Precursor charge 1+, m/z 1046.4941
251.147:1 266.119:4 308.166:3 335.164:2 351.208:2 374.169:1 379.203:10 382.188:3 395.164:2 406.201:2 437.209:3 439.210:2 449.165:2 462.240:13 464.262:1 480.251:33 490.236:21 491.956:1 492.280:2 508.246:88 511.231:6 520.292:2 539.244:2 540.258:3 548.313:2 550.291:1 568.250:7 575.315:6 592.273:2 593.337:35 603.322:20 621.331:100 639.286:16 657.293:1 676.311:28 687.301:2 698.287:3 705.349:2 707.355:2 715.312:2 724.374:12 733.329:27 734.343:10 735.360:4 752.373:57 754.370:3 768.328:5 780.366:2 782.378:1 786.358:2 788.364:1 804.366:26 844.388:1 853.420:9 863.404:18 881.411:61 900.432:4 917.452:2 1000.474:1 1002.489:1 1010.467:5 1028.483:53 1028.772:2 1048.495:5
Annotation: 621.331 (b(6)) | 508.246 (b(5)) | 881.411 (b(8)) | 752.373 (b(7)) | 1028.483 (parent-18) | 593.337 (a(6)) | 480.251 (a(5)) | 676.311 (y(5)) | 733.329 (y(6)) | 804.366 (y(7)) | 490.236 (b(5)-18) | 603.322 (b(6)-18) | 863.404 (b(8)-18) | 724.374 (a(7)) | 734.343 (y(6) 13C) | 379.203 (int(IAGH)) | 853.420 (a(8)) | 511.231 (int(HIME)) | 266.119 (int(AGH)) | 308.166 (int(GHI)) | 382.188 (int(HIM)) | 439.210 (int(GHIM)) | 715.312 (y(6)-18) | 539.244 (y(4)) | 917.452 (y(8)) | 786.358 (y(7)-18) | 251.147 (int(HI)) | 374.169 (int(IME))
Candidate sequences: {"EIAGHIMEF": "firm"}
Chemical formula: C47H71N11O14S | Theoretical neutral mass: 1045.4903 Da | Share of listed intensity explained: 85% | Bond coverage: 8 of 8 | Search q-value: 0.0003 | Measured neutral mass: 1045.487 Da | Residues whose order the peaks leave open: none

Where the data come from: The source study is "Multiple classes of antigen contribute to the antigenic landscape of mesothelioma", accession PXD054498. The analysed material came from Homo sapiens. Sample conditions: material: pleural effusion cells; clinical group: epithelioid malignant pleural mesothelioma; extract: HLA class I peptides (W6/32 immunoprecipitation). Which protease was used? None; the peptides were measured undigested. Acquisition was done on Bruker Daltonics timsTOF series.